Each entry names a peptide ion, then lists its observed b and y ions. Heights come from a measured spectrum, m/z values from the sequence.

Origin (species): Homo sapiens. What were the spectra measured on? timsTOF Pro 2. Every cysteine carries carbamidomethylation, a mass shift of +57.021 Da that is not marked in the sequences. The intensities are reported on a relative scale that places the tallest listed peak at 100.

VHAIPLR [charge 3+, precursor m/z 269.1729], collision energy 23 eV
237.135 33 b2+
288.203 33 y2+
308.172 100 b3+
385.256 99 y3+
421.256 19 b4+
498.340 15 y4+
569.377 19 y5+

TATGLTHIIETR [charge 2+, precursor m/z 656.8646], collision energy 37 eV
276.167 38 y2+
331.161 34 b4+
405.209 75 y3+
444.245 34 b5+
518.293 71 y4+
545.293 34 b6+
631.377 100 y5+
682.352 72 b7+
768.436 100 y6+
795.436 24 b8+
869.484 96 y7+
908.520 47 b9+
982.568 14 y8+
1037.563 42 b10+
1039.589 37 y9+
1140.637 26 y10+

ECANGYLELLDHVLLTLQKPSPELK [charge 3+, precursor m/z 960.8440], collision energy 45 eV
361.118 56 b3+
532.182 55 b5+
670.377 56 y6+
798.472 65 y7+
808.329 66 b7+
921.459 61 b16++
926.531 68 y8+
972.580 75 y17++
1037.101 85 y18++
1093.643 58 y19++
1140.662 38 y10+
1175.175 100 y20++
1203.686 96 y21++
1260.707 73 y22++
1296.226 46 y23++

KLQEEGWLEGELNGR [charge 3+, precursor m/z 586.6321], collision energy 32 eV
346.183 25 y3+
370.245 2 b3+
459.267 18 y4+
499.287 15 b4+
588.310 14 y5+
628.330 13 b5+
645.331 100 y6+
650.314 30 b11++
685.352 21 b6+
706.856 17 b12++
774.374 41 y7+
871.431 16 b7+
887.458 15 y8+
984.515 14 b8+
1113.557 9 b9+
1170.579 12 b10+

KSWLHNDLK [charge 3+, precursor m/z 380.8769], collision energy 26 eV
326.682 93 b5++
370.208 100 y6++
441.217 73 b7++
489.267 40 y4+
506.764 99 y8++
626.326 68 y5+
739.410 58 y6+

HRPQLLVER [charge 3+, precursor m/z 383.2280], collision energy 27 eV
403.230 38 y3+
516.314 48 y4+
519.279 79 b4+
629.398 70 y5+
757.457 100 y6+
844.515 29 b7+

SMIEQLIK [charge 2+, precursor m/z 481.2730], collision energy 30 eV
373.281 29 y3+
461.206 24 b4+
501.340 51 y4+
589.265 38 b5+
630.382 100 y5+
702.349 40 b6+
743.466 62 y6+
874.507 77 y7+